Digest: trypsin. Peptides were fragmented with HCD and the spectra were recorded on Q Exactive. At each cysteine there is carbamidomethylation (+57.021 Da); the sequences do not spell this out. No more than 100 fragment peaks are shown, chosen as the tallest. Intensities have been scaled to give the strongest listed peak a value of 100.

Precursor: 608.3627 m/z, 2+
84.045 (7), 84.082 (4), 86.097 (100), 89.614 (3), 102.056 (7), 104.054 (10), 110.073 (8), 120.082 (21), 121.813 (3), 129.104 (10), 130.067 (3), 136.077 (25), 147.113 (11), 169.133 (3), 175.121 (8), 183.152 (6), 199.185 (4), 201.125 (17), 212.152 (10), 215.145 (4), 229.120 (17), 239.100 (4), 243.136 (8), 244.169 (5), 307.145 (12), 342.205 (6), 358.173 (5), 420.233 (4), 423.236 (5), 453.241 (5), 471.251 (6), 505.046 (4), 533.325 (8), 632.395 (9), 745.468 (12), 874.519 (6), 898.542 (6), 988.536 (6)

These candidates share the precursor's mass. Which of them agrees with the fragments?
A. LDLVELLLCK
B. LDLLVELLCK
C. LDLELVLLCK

Option C.

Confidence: confident, 99%
Ions assigned: 84.045 = Imm-E-H2O | 84.082 = Imm-K-NH3 | 86.097 = Imm-L/I | 102.056 = Imm-E | 129.104 = y1-H2O | 147.113 = y1 | 201.125 = a2 | 229.120 = b2 | 243.136 = LE internal | 307.145 = y2 | 342.205 = b3 | 420.233 = y3 | 453.241 = b4-H2O | 471.251 = b4 | 533.325 = y4 | 632.395 = y5 | 745.468 = y6 | 874.519 = y7